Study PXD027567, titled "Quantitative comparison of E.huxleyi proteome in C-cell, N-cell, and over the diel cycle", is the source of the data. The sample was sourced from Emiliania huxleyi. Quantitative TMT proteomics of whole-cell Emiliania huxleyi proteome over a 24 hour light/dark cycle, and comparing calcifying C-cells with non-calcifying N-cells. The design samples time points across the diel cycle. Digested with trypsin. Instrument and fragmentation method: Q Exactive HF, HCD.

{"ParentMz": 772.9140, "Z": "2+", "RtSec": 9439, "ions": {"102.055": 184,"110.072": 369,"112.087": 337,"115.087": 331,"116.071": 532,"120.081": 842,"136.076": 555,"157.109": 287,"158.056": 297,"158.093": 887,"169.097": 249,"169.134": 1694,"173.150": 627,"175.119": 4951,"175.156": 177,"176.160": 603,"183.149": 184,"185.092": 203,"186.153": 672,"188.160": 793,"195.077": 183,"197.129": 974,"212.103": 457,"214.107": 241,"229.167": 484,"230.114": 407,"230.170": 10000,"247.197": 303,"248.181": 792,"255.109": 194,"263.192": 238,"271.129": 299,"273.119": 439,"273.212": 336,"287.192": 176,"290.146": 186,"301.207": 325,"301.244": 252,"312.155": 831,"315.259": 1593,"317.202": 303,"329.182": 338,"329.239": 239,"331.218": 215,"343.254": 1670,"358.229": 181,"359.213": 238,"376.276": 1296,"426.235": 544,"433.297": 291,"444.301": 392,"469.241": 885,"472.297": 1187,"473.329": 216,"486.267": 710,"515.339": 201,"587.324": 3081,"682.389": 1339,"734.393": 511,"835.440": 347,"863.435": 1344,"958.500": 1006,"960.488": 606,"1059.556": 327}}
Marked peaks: 102.055 (Imm-E) | 112.087 (Imm-R-NH3) | 120.081 (Imm-F) | 157.109 (y1-H2O) | 158.093 (y1-NH3) | 169.134 (PV-CO internal) | 175.119 (y1) | 197.129 (PV internal) | 230.170 (whole tag) | 273.119 (y2-NH3) | 290.146 (y2) | 312.155 (PVD internal) | 315.259 (a1) | 343.254 (b1) | 444.301 (a2) | 469.241 (y4-NH3) | 472.297 (b2) | 486.267 (y4) | 587.324 (b3) | 682.389 (y6) | 734.393 (b4) | 835.440 (a5) | 863.435 (b5) | 958.500 (y8) | 960.488 (b6) | 1059.556 (b7)
Candidate sequences:
* [TMT6plex]-IEDFEPVPVDR (0.99)
Mods: a TMT 6/10/11-plex tag on the N-terminus | Formula: C67[13C]4H110N15[15N]O22 | Calculated mass: 1543.8085 Da | Precursor mass error: +3.2 ppm | Cleavages seen: 9 of 10 | Source protein: Gelsolin with villin headpeace (EMIHUDRAFT_417468, R1DUQ5) | Location: 393-403 | Species: Emiliania huxleyi | Observed mass: 1543.813 Da